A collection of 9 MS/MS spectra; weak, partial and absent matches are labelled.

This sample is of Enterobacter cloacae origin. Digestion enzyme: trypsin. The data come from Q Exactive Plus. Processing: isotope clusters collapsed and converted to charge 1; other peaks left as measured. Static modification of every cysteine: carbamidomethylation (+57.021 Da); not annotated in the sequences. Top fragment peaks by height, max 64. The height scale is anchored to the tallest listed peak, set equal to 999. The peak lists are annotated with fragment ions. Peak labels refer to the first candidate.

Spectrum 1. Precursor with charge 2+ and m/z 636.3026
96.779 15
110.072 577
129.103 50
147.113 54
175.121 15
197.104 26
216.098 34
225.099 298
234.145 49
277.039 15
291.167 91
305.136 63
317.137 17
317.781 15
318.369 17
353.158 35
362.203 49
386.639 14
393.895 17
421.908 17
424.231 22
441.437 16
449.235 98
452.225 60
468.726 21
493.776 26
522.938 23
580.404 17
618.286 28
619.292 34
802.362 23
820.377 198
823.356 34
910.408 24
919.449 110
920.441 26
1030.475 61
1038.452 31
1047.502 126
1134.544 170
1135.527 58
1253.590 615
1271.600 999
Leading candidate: not identified
Measured neutral mass: 1270.591 Da

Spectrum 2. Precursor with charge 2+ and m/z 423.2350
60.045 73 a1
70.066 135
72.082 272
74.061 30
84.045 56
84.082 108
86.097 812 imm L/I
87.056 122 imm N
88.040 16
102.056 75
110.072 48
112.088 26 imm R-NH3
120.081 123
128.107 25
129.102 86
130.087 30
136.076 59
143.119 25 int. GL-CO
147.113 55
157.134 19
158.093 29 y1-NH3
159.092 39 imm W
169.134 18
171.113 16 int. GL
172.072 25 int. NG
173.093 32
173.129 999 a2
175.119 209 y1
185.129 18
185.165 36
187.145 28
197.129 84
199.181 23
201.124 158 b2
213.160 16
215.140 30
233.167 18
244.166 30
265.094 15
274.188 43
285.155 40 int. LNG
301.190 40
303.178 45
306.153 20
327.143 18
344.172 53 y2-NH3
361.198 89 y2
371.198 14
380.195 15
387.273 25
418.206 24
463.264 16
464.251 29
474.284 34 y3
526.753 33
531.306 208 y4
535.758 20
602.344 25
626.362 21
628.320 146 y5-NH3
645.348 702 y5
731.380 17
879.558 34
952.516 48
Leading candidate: SLNGLWR - strong, 90%
Formula: C38H60N12O10 | Error: -0.1 ppm | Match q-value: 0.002 | Protein's organism: Enterobacter cloacae | Measured neutral mass: 844.455 Da

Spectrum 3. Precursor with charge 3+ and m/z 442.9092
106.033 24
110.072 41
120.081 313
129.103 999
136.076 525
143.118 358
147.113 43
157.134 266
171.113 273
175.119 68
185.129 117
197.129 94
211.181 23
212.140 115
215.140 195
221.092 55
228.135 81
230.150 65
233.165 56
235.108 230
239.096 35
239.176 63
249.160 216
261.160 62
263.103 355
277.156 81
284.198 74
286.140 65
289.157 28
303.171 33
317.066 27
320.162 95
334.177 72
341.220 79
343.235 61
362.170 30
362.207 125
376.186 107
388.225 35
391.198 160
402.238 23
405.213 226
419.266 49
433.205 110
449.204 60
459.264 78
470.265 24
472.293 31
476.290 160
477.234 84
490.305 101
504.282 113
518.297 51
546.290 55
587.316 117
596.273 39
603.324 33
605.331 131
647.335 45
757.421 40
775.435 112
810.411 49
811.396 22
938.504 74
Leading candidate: no reliable match
Measured neutral mass: 1325.706 Da

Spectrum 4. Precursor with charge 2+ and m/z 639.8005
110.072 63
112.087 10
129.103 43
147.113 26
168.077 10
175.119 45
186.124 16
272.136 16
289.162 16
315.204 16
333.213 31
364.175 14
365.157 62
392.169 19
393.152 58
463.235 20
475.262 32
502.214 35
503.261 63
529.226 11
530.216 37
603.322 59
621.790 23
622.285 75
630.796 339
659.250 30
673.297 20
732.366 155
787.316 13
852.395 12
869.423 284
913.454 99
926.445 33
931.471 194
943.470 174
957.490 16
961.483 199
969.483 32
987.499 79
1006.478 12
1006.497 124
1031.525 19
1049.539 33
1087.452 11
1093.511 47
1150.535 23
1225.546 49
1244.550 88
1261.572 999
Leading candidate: no reliable match
Measured neutral mass: 1277.586 Da

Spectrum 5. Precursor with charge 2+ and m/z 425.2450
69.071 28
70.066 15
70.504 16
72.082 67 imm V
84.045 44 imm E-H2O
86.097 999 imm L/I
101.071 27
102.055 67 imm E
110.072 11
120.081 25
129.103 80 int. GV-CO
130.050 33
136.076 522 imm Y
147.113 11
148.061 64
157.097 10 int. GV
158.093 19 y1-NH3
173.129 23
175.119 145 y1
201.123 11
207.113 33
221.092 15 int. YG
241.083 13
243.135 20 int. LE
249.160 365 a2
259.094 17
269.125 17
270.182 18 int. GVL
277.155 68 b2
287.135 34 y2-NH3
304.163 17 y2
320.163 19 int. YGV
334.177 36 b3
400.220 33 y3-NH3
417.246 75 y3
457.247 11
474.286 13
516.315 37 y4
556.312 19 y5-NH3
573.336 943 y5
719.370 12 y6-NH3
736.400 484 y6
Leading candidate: IYGVLER - strong, 95%
Formula: C39H64N10O11 | Error: -0.2 ppm | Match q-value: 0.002 | Protein's organism: Enterobacter cloacae | Measured neutral mass: 848.475 Da

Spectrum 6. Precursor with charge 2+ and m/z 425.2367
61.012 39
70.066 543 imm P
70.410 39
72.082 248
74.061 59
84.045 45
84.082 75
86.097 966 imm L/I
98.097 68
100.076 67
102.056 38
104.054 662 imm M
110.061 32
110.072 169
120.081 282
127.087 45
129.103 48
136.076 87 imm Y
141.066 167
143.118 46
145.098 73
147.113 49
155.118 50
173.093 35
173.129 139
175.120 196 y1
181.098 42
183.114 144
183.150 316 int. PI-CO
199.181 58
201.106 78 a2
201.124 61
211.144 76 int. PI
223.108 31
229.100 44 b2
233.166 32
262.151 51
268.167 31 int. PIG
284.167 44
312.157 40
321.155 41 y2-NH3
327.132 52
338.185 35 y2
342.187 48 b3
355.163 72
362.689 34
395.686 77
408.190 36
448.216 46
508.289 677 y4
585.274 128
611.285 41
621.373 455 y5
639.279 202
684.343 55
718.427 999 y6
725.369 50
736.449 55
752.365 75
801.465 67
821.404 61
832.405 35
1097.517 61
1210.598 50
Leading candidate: MPIGLYR - moderate, 75%
Measured neutral mass: 848.459 Da

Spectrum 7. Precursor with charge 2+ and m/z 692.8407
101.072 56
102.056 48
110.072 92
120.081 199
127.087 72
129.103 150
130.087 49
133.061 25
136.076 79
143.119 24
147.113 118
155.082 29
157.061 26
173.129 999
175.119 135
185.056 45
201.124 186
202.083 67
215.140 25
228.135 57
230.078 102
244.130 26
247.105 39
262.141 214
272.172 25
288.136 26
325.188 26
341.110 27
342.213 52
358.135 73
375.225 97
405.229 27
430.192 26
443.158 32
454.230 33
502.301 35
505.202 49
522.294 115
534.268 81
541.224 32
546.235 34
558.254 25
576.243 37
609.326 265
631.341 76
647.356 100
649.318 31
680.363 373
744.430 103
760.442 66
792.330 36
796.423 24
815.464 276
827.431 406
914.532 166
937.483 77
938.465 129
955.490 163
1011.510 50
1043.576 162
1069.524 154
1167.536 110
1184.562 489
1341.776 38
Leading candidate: no peptide assigned
Measured neutral mass: 1383.667 Da

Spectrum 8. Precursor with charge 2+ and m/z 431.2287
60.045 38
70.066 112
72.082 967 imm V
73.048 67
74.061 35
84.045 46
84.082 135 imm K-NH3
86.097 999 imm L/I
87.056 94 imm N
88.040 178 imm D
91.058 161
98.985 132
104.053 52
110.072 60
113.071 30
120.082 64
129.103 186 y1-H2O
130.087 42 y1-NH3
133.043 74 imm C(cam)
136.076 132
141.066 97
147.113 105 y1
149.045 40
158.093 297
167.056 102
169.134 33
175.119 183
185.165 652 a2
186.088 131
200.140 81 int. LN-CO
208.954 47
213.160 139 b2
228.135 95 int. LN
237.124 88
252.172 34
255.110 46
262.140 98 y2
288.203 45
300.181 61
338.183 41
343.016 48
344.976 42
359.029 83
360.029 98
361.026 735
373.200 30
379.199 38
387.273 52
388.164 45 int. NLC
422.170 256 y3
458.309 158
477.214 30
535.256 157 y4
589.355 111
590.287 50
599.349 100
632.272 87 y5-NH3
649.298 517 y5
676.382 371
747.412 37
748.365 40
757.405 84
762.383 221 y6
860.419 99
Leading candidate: VLNLCDK - very strong, 98%
Formula: C36H64N10O12S | Error: +0.3 ppm | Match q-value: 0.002 | Measured neutral mass: 860.443 Da

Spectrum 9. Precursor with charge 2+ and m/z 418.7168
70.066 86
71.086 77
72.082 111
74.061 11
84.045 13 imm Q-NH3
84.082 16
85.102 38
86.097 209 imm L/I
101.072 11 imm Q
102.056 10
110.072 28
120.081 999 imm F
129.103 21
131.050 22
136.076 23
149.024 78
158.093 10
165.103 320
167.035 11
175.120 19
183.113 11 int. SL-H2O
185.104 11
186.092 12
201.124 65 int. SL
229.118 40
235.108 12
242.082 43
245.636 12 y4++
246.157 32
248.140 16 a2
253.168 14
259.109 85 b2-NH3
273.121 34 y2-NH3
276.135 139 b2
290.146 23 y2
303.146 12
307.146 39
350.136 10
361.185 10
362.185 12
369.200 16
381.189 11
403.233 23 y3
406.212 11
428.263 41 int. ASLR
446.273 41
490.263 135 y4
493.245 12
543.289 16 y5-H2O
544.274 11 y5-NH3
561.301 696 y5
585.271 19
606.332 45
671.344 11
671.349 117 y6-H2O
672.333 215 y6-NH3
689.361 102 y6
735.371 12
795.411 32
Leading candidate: FQASLRD - strong, 85%
Formula: C36H57N11O12 | Error: +0.3 ppm | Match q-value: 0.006 | Measured neutral mass: 835.419 Da